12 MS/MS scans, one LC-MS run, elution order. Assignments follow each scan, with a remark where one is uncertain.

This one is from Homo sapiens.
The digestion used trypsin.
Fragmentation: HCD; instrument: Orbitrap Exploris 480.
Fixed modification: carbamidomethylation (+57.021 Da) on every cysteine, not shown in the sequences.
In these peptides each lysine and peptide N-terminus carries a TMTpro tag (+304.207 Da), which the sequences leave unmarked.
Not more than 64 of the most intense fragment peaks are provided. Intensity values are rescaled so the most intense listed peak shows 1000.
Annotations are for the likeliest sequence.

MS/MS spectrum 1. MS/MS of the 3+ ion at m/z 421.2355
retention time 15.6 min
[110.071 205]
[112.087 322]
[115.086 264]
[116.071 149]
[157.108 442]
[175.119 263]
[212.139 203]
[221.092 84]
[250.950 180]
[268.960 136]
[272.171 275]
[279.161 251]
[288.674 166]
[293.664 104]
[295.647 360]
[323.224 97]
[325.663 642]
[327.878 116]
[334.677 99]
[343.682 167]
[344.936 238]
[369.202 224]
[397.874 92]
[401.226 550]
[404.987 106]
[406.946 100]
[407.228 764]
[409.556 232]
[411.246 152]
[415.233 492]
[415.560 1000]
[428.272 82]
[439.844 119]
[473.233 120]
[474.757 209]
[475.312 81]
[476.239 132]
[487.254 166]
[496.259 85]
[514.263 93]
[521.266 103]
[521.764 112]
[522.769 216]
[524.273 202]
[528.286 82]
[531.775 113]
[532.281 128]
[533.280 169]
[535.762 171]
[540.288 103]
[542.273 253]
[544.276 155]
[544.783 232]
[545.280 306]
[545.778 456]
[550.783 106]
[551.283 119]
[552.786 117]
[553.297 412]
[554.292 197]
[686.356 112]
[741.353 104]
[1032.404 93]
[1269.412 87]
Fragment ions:
175.119 y1
272.171 y2
428.272 y3
279.161 y4++
686.356 y5
343.682 y5++
288.674 b2++
157.108 y1-H2O
411.246 y3-NH3
540.288 y4-NH3
334.677 y5-H2O++
487.254 b5-NH3++
415.233 precursor-H2O+++
415.560 precursor-NH3+++
112.087 R-NH3 immonium
Top hit: RDEERPR
Confidence: confident, 98%
Explained intensity: 30%

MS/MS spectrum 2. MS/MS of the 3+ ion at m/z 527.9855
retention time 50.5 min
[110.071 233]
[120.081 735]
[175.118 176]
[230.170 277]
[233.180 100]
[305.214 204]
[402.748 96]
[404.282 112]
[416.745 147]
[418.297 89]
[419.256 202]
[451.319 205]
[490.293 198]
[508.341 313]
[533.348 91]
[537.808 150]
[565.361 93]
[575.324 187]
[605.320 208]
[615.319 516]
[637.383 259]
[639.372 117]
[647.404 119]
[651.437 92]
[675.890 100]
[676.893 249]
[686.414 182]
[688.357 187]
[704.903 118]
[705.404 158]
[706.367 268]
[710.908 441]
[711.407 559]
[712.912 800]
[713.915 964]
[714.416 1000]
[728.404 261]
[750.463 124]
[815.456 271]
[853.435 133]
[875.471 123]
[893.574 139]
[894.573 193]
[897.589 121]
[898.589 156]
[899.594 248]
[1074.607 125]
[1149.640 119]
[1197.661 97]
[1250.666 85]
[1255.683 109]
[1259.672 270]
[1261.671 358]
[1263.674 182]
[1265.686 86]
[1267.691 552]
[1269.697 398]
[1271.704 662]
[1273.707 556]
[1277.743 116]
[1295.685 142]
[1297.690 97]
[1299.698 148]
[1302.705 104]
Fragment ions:
451.319 y1
508.341 y2
637.383 y3
750.463 y4
418.297 b1
416.745 b4++
1074.607 b6
537.808 b6++
686.414 b3-NH3
815.456 b4-NH3
305.214 cleaved tag
Top hit: LREEIEGK
Confidence: probable, 90%
Explained intensity: 13%

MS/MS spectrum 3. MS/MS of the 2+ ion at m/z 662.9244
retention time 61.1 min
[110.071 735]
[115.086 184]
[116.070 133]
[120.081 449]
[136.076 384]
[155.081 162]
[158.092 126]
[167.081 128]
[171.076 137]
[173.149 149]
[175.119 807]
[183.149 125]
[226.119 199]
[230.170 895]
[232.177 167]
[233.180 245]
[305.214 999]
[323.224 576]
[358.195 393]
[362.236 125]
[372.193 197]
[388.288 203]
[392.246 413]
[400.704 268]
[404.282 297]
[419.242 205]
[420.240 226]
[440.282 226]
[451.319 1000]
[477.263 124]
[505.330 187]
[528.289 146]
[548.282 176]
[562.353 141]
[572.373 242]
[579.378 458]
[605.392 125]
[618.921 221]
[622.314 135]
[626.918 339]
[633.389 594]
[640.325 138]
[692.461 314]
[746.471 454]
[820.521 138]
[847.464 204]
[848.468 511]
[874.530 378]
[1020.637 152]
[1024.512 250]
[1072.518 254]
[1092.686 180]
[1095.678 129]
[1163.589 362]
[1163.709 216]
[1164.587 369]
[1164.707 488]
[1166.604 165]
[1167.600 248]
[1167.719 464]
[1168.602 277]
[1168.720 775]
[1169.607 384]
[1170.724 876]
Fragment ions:
451.319 y1
579.378 y2
692.461 y3
820.521 y5
505.330 b2
562.353 b3
633.389 b4
746.471 b5
874.530 b6
605.392 a4
305.214 cleaved tag
Top hit: LSGALQK
Confidence: likely, 80%
Alternative assignments: SLGALQK (unlikely, 10%)
These differ by one swap of neighbours.

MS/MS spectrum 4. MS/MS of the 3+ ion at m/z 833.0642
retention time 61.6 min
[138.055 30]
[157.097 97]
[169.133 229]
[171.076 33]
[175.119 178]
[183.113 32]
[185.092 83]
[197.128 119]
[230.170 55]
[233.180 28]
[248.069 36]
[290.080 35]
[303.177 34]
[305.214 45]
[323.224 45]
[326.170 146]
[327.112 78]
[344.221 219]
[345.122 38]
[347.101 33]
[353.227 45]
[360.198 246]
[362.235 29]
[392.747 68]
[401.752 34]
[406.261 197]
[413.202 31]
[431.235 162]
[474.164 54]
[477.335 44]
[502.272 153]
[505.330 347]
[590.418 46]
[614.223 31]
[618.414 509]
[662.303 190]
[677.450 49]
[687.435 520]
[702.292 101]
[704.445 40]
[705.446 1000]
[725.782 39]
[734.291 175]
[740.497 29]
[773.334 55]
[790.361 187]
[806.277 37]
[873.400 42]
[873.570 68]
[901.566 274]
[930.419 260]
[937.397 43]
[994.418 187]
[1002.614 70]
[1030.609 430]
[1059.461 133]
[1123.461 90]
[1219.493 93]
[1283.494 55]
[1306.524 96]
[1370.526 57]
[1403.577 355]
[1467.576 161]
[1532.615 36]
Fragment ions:
175.119 y1
303.177 y2
360.198 y3
431.235 y4
502.272 y5
662.303 y6
790.361 y7
937.397 y8
994.418 y9
1123.461 y10
1283.494 y11
1370.526 y12
1467.576 y13
734.291 y13++
406.261 b1
505.330 b2
618.414 b3
705.446 b4
901.566 b6
1030.609 b7
773.334 y7-NH3
873.400 y8-CH4SO
930.419 y9-CH4SO
1059.461 y10-CH4SO
1219.493 y11-CH4SO
1306.524 y12-CH4SO
1403.577 y13-CH4SO
702.292 y13-CH4SO++
725.782 y13-NH3++
1532.615 y14-CH4SO
687.435 b4-H2O
477.335 a2
590.418 a3
677.450 a4
873.570 a6
1002.614 a7
157.097 internal SP-CO
169.133 internal PV-CO
185.092 internal SP
197.128 internal PV
248.069 internal SC
290.080 internal CE
326.170 internal PVE
327.112 internal PSC-H2O
345.122 internal PSC
347.101 internal CEG
413.202 internal SPVE
474.164 internal EPSC
305.214 cleaved tag
Top hit: TVLSPVEPSCEGM(+15.99)QCAAGQR
Confidence: confident, 99%
Explained intensity: 91%

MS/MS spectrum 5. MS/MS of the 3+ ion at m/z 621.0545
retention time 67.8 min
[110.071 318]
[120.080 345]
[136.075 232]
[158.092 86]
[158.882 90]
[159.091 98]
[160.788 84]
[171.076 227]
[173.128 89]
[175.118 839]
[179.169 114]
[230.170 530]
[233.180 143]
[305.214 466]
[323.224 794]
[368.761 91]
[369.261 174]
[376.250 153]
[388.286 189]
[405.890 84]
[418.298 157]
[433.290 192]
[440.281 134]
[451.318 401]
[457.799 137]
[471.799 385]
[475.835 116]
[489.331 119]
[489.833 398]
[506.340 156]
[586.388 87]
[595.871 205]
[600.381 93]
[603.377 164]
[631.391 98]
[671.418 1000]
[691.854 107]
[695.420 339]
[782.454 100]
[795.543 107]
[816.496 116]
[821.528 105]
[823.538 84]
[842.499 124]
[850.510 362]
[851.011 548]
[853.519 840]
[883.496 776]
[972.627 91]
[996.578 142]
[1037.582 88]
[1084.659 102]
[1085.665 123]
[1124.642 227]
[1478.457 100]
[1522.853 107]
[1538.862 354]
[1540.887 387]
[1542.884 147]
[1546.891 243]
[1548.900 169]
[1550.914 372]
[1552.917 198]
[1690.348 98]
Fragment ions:
175.118 y1
600.381 y5
671.418 y6
883.496 y8
996.578 y9
1124.642 y10
369.261 b1++
433.290 b2++
489.833 b3++
595.871 b5++
631.391 b6++
695.420 b7++
158.092 y1-NH3
305.214 cleaved tag
Top hit: KQLPDAQLLAR
Confidence: confident, 99%
Explained intensity: 32%

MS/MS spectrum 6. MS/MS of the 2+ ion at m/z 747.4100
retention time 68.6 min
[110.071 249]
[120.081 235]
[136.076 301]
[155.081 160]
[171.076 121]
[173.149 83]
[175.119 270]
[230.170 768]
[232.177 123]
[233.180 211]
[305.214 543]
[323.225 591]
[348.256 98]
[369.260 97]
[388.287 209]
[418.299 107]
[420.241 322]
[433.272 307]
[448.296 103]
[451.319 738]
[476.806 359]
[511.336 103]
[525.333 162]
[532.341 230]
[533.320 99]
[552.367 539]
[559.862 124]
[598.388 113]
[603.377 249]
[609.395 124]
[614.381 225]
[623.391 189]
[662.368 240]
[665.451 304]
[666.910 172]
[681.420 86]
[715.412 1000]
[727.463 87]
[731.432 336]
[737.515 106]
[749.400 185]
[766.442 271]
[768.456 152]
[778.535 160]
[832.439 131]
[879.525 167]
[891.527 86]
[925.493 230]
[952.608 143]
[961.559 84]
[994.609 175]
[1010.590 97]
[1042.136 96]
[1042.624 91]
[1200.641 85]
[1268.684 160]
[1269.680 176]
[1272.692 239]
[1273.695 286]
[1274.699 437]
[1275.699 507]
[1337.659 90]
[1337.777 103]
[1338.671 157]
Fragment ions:
451.319 y1
598.388 y2
420.241 b1
533.320 b2
662.368 b3
749.400 b4
681.420 y3-CH4SO
768.456 y4-CH4SO
832.439 b5-CH4SO
715.412 precursor-CH4SO++
120.081 F immonium
305.214 cleaved tag
Top hit: DLESM(+15.99)FK
Confidence: probable, 90%
Explained intensity: 26%

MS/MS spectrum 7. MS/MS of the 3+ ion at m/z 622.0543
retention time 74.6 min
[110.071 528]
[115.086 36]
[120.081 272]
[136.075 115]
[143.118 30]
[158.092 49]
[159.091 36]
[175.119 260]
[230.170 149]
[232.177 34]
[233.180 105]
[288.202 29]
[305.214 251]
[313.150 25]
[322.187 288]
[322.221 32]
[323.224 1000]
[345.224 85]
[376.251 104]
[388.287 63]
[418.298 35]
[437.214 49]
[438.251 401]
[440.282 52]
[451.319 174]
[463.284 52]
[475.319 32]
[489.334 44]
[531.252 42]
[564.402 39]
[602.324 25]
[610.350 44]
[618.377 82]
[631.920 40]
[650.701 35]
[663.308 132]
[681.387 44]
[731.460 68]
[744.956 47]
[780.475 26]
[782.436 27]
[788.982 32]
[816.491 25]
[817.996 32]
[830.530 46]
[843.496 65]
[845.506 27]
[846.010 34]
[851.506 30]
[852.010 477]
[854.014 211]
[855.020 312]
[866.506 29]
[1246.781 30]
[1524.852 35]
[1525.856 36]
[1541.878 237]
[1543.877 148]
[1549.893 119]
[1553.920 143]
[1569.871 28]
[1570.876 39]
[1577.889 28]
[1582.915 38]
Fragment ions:
175.119 y1
288.202 y2
345.224 y3
602.324 y5
1246.781 y8
744.956 y10++
376.251 b1
489.334 b2
618.377 b3
731.460 b4
830.530 b5
631.920 b6++
788.982 b9++
158.092 y1-NH3
305.214 cleaved tag
Top hit: ALELVKQEGLR
Confidence: probable, 90%
Explained intensity: 17%

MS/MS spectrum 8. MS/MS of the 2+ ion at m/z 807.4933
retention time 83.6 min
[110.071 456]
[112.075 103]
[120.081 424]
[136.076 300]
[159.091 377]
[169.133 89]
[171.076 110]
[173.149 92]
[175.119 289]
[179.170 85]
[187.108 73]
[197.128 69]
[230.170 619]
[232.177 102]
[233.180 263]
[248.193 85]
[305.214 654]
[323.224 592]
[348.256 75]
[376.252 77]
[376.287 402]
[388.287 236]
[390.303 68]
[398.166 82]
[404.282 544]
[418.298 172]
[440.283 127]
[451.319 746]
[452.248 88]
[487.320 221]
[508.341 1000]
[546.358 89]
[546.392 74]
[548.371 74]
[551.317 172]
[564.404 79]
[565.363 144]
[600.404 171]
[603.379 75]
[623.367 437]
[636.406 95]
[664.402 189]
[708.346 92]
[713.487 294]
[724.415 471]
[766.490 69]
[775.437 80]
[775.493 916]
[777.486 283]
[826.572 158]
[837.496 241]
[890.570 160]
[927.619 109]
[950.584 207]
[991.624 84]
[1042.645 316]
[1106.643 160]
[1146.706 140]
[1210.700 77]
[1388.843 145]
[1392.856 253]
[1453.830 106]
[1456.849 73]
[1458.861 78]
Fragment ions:
451.319 y1
508.341 y2
623.367 y3
724.415 y4
837.496 y5
950.584 y6
1210.700 y8
404.282 b1
551.317 b2
664.402 b3
777.486 b4
890.570 b5
991.624 b6
1106.643 b7
1146.706 y8-CH4SO
487.320 b2-CH4SO
600.404 b3-CH4SO
713.487 b4-CH4SO
826.572 b5-CH4SO
927.619 b6-CH4SO
1042.645 b7-CH4SO
376.287 a1
636.406 a3
775.493 precursor-CH4SO++
305.214 cleaved tag
Top hit: VM(+15.99)ILITDGK
Confidence: confident, 99%
Explained intensity: 56%

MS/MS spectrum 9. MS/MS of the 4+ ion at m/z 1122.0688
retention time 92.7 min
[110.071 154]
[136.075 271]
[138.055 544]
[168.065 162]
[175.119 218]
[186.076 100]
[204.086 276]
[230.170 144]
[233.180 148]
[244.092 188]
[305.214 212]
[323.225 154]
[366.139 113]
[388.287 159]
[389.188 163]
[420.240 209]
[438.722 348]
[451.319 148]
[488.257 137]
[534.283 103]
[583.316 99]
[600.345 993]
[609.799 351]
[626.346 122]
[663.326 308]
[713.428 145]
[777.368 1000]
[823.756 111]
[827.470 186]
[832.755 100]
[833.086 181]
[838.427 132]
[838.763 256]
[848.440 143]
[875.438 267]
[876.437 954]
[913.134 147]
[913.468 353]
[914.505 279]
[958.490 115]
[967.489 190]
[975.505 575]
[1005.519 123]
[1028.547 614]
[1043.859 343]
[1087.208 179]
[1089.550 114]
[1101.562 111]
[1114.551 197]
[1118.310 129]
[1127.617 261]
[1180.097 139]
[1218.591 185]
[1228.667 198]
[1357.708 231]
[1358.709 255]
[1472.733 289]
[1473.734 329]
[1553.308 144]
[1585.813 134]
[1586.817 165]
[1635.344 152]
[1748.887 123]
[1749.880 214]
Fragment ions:
175.119 y1
600.345 y5
713.428 y6
827.470 y7
914.505 y8
1028.547 y9
1127.617 y10
1228.667 y11
1357.708 y12
1472.733 y13
1585.813 y14
1748.887 y15
420.240 b1
534.283 b2
663.326 b3
777.368 b4
876.437 b5
975.505 b6
1089.550 b7
1218.591 b8
1180.097 b15++
832.755 b16+++
875.438 b17+++
913.134 b18+++
967.489 b19+++
583.316 y5-NH3
848.440 a5
244.092 internal NE
110.071 H immonium
136.075 Y immonium
305.214 cleaved tag
833.086 b16+++ isotope
913.468 b18+++ isotope
1358.709 y12 isotope
1473.734 y13 isotope
1586.817 y14 isotope
1749.880 y15 isotope
Top hit: DNENVVNEYSSELEKHQLYIDETVNSNIPTNLR
Confidence: confident, 99%
Explained intensity: 68%

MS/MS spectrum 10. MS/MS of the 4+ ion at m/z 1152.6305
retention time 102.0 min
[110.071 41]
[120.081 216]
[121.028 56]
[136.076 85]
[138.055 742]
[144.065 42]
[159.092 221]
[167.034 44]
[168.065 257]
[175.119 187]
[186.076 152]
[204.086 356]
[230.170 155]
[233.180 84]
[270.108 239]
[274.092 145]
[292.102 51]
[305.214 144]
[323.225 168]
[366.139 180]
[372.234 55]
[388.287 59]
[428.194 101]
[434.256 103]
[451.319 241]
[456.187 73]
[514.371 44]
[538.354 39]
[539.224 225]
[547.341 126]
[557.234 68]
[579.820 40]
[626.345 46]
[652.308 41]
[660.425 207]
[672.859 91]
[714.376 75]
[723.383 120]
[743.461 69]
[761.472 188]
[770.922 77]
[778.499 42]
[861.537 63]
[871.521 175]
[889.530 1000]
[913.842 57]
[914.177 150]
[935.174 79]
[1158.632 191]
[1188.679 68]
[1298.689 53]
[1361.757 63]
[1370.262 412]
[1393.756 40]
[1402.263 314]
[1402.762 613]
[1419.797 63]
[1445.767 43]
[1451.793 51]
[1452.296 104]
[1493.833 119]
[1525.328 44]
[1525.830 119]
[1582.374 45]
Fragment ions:
175.119 y1
514.371 y4
1188.679 y15++
1402.263 y19++
935.174 y19+++
1451.793 y20++
1525.328 y21++
434.256 b1
547.341 b2
660.425 b3
761.472 b4
889.530 b5
1158.632 b8
1445.767 b10
1370.262 y19-CH4SO++
1393.756 y19-NH3++
1419.797 y20-CH4SO++
743.461 b4-H2O
871.521 b5-H2O
861.537 a5
270.108 internal PGD
456.187 internal PGDW
557.234 internal PGDWT
120.081 F immonium
159.092 W immonium
305.214 cleaved tag
1402.762 y19++ isotope
1452.296 y20++ isotope
1525.830 y21++ isotope
Top hit: ELLTQPGDWTLFVPTNDAFKGM(+15.99)TSEEKEILIR
Confidence: probable, 90%
Explained intensity: 55%

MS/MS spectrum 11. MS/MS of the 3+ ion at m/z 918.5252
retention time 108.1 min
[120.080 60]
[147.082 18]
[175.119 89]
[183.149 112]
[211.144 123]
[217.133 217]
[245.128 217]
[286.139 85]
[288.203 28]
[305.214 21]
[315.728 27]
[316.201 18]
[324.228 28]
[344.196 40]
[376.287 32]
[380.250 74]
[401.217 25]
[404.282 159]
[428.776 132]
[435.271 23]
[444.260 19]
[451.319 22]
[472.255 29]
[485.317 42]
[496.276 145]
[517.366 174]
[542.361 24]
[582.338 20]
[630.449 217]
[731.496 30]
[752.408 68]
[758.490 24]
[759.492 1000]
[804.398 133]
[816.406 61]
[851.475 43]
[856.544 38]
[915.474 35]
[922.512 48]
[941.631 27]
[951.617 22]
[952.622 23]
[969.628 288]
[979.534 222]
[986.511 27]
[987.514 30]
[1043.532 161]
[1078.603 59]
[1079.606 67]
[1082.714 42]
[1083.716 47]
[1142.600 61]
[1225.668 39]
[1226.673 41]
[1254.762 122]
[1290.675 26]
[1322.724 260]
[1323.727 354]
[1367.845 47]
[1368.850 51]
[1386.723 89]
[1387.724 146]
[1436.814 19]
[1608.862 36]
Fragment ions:
175.119 y1
288.203 y2
435.271 y3
582.338 y4
816.406 y6
915.474 y7
986.511 y8
1043.532 y9
1142.600 y10
1386.723 y12
404.282 b1
517.366 b2
630.449 b3
759.492 b4
856.544 b5
969.628 b6
1082.714 b7
1254.762 b9
1367.845 b10
752.408 y6-CH4SO
851.475 y7-CH4SO
922.512 y8-CH4SO
979.534 y9-CH4SO
1078.603 y10-CH4SO
1225.668 y11-CH4SO
1322.724 y12-CH4SO
951.617 b6-H2O
376.287 a1
731.496 a4
941.631 a6
183.149 internal PL-CO
211.144 internal PL
217.133 internal PF-CO
245.128 internal PF
286.139 internal IGD
324.228 internal PLI
344.196 internal PFV
401.217 internal PFVG
472.255 internal PFVGA
496.276 internal PLIGD
120.080 F immonium
305.214 cleaved tag
952.622 b6-H2O isotope
987.514 y8 isotope
1079.606 y10-CH4SO isotope
1083.716 b7 isotope
1226.673 y11-CH4SO isotope
1323.727 y12-CH4SO isotope
1368.850 b10 isotope
1387.724 y12 isotope
Top hit: VILEPLIGDLPFVGAVSM(+15.99)FFIR
Confidence: confident, 99%
Explained intensity: 90%

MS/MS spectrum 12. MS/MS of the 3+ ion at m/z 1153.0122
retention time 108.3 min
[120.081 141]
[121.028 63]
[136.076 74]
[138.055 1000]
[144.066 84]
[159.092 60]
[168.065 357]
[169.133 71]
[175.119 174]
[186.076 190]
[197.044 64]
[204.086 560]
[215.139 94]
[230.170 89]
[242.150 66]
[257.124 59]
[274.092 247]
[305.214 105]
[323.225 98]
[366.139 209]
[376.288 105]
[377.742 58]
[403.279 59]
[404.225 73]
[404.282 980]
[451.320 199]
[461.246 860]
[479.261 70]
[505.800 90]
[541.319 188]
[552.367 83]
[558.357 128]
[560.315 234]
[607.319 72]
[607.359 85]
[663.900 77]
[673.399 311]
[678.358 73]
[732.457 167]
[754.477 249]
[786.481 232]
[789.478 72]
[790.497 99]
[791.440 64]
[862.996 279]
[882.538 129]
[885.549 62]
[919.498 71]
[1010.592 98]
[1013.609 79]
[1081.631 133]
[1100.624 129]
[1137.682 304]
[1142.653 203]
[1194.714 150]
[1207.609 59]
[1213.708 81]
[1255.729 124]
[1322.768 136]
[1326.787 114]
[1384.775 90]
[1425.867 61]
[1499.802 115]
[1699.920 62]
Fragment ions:
451.320 y1
552.367 y2
1137.682 y7
732.457 b5
789.478 b6
1100.624 b9
1213.708 b10
1326.787 b11
1425.867 b12
120.081 F immonium
305.214 cleaved tag
Top hit: ALGSVGPVDLLVNNAAVALLQPFLEVTK
Confidence: probable, 90%
Explained intensity: 13%
Apparently also in the isolation window: VPGPVQQALQSAEM(+15.99)SLDEIEQVILVGGATR/3 at m/z 1152.62, with y1 175.119, y4 404.225, y5 461.246, b3 558.357, y6 560.315, y7 673.399, b5 754.477, y8 786.481, b6 882.538, y9 885.549, b7 1010.592, y10 1013.609, b8 1081.631, y11 1142.653, b9 1194.714, y12 1255.729, b10 1322.768, y13 1384.775, y14 1499.802, y16 1699.920